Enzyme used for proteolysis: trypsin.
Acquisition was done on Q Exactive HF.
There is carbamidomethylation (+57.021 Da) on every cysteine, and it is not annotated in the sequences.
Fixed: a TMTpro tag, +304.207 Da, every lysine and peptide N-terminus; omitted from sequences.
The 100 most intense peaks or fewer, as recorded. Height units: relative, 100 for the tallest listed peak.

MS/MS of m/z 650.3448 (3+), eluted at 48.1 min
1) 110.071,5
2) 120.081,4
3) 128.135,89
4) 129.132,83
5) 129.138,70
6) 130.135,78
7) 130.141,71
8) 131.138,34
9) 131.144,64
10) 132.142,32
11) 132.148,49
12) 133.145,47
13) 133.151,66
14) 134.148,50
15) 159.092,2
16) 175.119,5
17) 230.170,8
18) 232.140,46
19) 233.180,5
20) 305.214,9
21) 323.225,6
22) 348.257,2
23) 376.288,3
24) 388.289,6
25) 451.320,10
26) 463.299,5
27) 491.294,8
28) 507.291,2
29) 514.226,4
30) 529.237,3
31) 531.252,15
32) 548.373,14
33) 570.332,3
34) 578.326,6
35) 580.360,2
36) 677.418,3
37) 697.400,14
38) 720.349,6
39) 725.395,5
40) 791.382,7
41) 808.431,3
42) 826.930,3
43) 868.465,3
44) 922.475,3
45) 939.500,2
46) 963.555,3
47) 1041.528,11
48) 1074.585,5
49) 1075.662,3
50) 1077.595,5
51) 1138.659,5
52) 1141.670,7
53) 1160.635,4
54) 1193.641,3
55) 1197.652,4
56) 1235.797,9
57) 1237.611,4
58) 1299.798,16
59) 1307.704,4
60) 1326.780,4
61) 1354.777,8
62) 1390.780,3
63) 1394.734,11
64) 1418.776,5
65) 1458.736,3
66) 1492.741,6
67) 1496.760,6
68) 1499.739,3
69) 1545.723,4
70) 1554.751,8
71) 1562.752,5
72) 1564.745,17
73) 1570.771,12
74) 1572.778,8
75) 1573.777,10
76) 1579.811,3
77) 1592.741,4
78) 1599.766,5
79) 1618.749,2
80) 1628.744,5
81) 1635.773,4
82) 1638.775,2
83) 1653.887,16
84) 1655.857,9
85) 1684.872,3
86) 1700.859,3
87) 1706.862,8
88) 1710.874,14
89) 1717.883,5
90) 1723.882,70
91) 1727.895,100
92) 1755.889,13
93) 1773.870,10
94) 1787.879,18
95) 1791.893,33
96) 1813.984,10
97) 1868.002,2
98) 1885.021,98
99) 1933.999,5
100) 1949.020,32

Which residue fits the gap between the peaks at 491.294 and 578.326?
The spacing of 87.032 matches serine (S), whose residue mass is 87.032.

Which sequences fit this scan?
- WSFM(ox)NKPSDGR (firm, 99%)

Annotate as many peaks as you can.
120.08 (F immonium), 128.14 (reporter), 129.13 (reporter), 129.14 (reporter), 130.14 (reporter), 130.14 (reporter), 131.14 (reporter), 131.14 (reporter), 132.14 (reporter), 132.15 (reporter), 133.15 (reporter), 133.15 (reporter), 134.15 (reporter), 159.09 (W immonium), 175.12 (y1), 232.14 (y2), 305.21 (tag ion), 463.30 (a1), 491.29 (b1), 514.23 (y5-NH3), 531.25 (y5), 578.33 (b2), 697.40 (a3), 725.40 (b3), 808.43 (b4-CH4SO), 922.48 (b5-CH4SO), 963.56 (y6), 1077.60 (y7), 1160.64 (y8-CH4SO), 1307.70 (y9-CH4SO), 1354.78 (b6-CH4SO), 1390.78 (a6), 1394.73 (y10-CH4SO), 1418.78 (b6), 1458.74 (y10), 1653.89 (b9-CH4SO), 1700.86 (b9-NH3), 1717.88 (b9), 1949.02 (prec)

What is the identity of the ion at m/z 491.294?
m/z 491.294 corresponds to b1, i.e. the first residue (W), charge 1+.

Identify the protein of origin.
NADH dehydrogenase [ubiquinone] flavoprotein 1, mitochondrial (Ndufv1, A0A8I6ALF5), residues 99 to 109.